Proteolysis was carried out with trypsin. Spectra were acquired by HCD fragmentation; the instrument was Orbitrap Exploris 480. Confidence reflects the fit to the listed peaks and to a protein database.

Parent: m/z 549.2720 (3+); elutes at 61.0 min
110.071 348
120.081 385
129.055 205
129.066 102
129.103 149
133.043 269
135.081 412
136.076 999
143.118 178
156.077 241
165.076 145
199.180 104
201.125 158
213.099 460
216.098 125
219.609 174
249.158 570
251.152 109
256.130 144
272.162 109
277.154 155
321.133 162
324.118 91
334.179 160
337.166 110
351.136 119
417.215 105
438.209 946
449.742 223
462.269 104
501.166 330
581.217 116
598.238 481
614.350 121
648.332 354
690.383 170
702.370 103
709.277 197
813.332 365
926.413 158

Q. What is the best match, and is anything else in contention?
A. {"LYGITTALSQC(cam)PQGH": "99%"}

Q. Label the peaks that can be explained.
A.
  136.076 Y immonium
  438.209 y4
  249.158 a2
  598.238 y5
  213.099 y2
  813.332 y7
  110.071 H immonium
  133.043 C(cam) immonium
  156.077 y1
  709.277 y6-NH3
  219.609 y4++
  334.179 b3
  926.413 y8
  201.125 LS internal
  277.154 b2
  216.098 SQ internal
  581.217 y5-NH3
  272.162 GIT internal